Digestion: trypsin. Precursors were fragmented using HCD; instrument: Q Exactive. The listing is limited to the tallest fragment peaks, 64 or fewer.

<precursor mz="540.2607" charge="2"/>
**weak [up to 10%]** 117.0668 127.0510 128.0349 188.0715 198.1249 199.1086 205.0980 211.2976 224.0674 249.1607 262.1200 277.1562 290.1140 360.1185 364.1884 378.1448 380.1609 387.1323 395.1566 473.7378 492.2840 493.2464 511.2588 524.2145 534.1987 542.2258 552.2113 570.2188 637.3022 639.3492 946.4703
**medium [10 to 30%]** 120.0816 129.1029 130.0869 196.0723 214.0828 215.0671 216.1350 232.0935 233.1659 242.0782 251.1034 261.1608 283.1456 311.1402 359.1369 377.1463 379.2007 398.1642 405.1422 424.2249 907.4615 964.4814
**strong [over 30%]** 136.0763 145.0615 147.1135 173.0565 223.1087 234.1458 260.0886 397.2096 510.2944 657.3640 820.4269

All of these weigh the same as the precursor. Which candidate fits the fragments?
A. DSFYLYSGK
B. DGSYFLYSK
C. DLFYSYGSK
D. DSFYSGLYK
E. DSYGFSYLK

B (DGSYFLYSK).

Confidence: 0.95
Fragment ions:
mz,ion
120.0816,immonium F
129.1029,y1-H2O
130.0869,y1-NH3
136.0763,immonium Y
145.0615,a2
147.1135,y1
173.0565,b2
216.1350,y2-H2O
223.1087,SY-CO internal
232.0935,a3
233.1659,FL-CO internal
234.1458,y2
242.0782,b3-H2O
249.1607,LY-CO internal
251.1034,SY internal
260.0886,b3
261.1608,FL internal
277.1562,LY internal
283.1456,YF-CO internal
311.1402,YF internal
364.1884,LYS internal
379.2007,y3-H2O
397.2096,y3
405.1422,b4-H2O
424.2249,YFL internal
473.7378,y8-H2O 2+
492.2840,y4-H2O
510.2944,y4
511.2588,SYFL internal
542.2258,a5
552.2113,b5-H2O
570.2188,b5
639.3492,y5-H2O
657.3640,y5
820.4269,y6
907.4615,y7
946.4703,y8-H2O
964.4814,y8